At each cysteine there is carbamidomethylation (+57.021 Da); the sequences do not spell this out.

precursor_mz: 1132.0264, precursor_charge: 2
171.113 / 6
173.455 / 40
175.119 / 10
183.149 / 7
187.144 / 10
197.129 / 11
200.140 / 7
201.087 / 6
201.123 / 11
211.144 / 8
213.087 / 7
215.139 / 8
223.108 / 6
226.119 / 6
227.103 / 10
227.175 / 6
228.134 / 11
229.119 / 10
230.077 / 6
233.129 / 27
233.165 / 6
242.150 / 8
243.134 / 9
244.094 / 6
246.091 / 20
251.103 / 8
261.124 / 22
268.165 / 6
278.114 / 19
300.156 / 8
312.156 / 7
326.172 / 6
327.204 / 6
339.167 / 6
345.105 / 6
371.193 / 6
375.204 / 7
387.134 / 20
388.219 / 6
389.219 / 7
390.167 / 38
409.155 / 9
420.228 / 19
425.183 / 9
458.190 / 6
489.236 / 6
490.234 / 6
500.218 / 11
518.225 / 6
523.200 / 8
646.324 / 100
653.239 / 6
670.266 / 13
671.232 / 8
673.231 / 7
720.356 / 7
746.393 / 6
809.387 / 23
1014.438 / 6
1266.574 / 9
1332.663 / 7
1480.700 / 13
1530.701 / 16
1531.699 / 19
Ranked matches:
* MNYNFITINDDIYPECLK [very high, 99%]
Mods: only the fixed ones
Elemental formula: C101H151N23O32S2
Calculated monoisotopic mass: 2262.0337 Da
Share of listed intensity explained: 43%
Cleavages seen: 9 of 17
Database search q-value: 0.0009
Measured neutral mass: 2262.038 Da
Cleavage: one end was not made by the enzyme
Order not shown by the fragments: M1-N2, T7-I8, N9-I12, P14-E15, C16-K18
Peak annotations: y3 at 420.228, y5 at 646.324, y6 at 809.387, y10 at 1266.574, y12 at 1480.700, b2 at 246.091, b3 at 409.155, b4 at 523.200, b5 at 670.266, b5-NH3 at 653.239, NDD internal at 345.105, NFI internal at 375.204, PEC internal at 387.134, YPE internal at 390.167, YNF internal at 425.183, INDD internal at 458.190, DIYP internal at 489.236, PECL internal at 500.218

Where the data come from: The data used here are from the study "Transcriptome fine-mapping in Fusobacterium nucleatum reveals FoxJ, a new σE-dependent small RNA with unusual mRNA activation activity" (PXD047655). Sample from Fusobacterium nucleatum subsp. nucleatum ATCC 23726. Sample conditions: strain: ATCC 23726; material: cells; genome: NZ_CP028109.1. Digestion protease: trypsin. Instrument = Orbitrap Fusion; fragmentation = HCD.